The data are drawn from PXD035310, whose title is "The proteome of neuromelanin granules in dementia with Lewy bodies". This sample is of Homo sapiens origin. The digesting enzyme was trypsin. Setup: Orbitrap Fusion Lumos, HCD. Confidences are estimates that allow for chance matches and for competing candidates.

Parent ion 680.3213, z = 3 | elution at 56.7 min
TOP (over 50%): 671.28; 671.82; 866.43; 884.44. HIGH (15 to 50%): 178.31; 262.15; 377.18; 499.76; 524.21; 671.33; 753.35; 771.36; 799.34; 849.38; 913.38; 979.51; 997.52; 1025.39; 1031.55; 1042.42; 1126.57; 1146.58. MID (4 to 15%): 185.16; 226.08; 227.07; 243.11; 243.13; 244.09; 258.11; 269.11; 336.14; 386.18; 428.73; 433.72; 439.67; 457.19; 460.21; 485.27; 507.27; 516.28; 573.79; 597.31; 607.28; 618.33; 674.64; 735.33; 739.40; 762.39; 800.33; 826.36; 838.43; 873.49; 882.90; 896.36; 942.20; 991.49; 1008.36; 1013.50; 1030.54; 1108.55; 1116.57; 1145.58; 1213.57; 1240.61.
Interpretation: EQIREDILENQFM(+15.99)DSR - firm
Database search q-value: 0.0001
Order not fixed by the main ion series: E1-Q2, I3-D6, S15-R16
Annotated peaks: 226.08 EN-H2O internal, 243.11 NQ internal, 243.13 LE internal, 244.09 EN internal, 258.11 b2+, 262.15 y2+, 336.14 y5++, 377.18 y3+, 386.18 b6++, 433.72 b7-H2O++, 457.19 y7++, 460.21 y4-CH4SO+, 524.21 y4+, 607.28 y5-CH4SO+, 671.28 y5+, 674.64 parent-NH3+++, 735.33 y6-CH4SO+, 753.35 b6-H2O+, 771.36 b6+, 799.34 y6+, 849.38 y7-CH4SO+, 866.43 b7-H2O+, 882.90 y14-NH3++, 884.44 b7+, 896.36 y7-NH3+, 913.38 y7+, 979.51 b8-H2O+, 997.52 b8+, 1025.39 y8-NH3+, 1042.42 y8+, 1108.55 b9-H2O+, 1126.57 b9+, 1240.61 b10+